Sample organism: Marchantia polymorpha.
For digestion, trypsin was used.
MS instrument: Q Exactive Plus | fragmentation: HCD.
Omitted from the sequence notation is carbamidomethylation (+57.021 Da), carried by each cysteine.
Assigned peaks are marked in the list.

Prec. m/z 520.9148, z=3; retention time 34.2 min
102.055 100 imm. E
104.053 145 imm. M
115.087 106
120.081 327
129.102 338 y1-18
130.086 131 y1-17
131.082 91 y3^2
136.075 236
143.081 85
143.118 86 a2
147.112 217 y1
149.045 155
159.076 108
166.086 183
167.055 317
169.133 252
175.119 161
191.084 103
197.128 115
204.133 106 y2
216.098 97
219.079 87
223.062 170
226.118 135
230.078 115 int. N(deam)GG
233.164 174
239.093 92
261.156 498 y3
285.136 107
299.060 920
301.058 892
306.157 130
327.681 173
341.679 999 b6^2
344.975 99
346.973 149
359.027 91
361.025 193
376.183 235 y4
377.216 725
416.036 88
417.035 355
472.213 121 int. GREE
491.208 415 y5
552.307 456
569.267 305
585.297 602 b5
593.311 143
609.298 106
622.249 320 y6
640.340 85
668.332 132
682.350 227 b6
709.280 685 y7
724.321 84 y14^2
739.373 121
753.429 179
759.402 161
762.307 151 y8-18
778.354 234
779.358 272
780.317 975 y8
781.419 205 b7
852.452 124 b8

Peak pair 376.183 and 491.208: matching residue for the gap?
The gap amounts to 115.025; the matching residue is aspartate (D) at residue mass 115.027.

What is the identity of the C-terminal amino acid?
K, lysine.

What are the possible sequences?
IGREEPVASMDN(deam)GGK, almost certain, 99%